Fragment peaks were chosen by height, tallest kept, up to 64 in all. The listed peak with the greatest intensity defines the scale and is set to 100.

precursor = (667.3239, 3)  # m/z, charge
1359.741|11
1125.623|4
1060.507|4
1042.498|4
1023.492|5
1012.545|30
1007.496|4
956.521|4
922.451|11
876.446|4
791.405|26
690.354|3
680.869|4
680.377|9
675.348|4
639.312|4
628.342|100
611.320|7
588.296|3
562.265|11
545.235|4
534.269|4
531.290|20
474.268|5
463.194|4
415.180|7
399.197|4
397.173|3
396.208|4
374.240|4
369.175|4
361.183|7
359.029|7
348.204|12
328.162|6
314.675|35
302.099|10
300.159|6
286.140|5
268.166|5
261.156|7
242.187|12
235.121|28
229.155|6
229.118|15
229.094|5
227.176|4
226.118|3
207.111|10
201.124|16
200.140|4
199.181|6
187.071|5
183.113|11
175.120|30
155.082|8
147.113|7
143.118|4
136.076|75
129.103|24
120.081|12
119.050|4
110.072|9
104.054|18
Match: YANNVLSGGTTMYPGIADR
How sure: high, 99%
Modifications: none; Molecular formula: C86H134N24O29S; Matched intensity: 60%; Cleavages seen: 11 of 18; Observed mass: 1998.950 Da
Peaks accounted for: 175.120 is y1 | 361.183 is y3 | 474.268 is y4 | 531.290 is y5 | 628.342 is y6 | 314.675 is y6^2 | 791.405 is y7 | 396.208 is y7^2 | 922.451 is y8 | 1023.492 is y9 | 463.194 is b4 | 562.265 is b5 | 675.348 is b6 | 611.320 is y6-NH3 | 545.235 is b5-NH3 | 1060.507 is b11-H2O | 207.111 is a2 | 534.269 is a5 | 155.082 is int(PG) | 183.113 is int(LS-H2O) | 187.071 is int(AD) | 201.124 is int(LS) | 229.094 is int(NN) | 268.166 is int(PGI) | 328.162 is int(NNV) | 399.197 is int(ANNV) | 104.054 is Imm-M | 136.076 is Imm-Y

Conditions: The biological source of the sample is Homo sapiens. Conditions of this sample: material: liver tissue; method: LC-MS/MS, Q Exactive HF. The experiment used HCD for fragmentation.